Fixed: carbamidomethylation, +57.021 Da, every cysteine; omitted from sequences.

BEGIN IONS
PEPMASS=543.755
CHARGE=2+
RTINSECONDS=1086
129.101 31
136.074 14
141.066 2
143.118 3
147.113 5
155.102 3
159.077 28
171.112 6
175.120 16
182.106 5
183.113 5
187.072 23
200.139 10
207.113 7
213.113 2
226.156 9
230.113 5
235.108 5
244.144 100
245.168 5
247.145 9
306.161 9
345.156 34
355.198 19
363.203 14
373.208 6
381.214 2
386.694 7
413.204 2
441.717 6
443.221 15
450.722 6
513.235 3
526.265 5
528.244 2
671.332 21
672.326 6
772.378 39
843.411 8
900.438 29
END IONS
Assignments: 772.378 is y6; 900.438 is y8; 159.077 is a2; 187.072 is b2; 671.332 is y5; 175.120 is y1; 443.221 is y3; 306.161 is y2; 843.411 is y7; 386.694 is y6 2+; 450.722 is y8 2+; 441.717 is y8-H2O 2+; 230.113 is internal-GAT; 413.204 is y7-H2O 2+
Match: DAGATEVHMR (prob. 0.99)
Mods: none; Molecular formula: C43H71N15O16S; Calculated monoisotopic mass: 1085.4924 Da; Bonds covered: 7 of 9; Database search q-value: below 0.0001; Organism: Brucella abortus; Neutral mass: 1085.495 Da; Stretches of unproven order: D1-A2, E6-V7

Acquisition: Organism(s): Brucella abortus. Conditions of this sample: strain: 104-M; material: cells. Proteolytic enzyme: trypsin. Acquisition instrument: Q Exactive.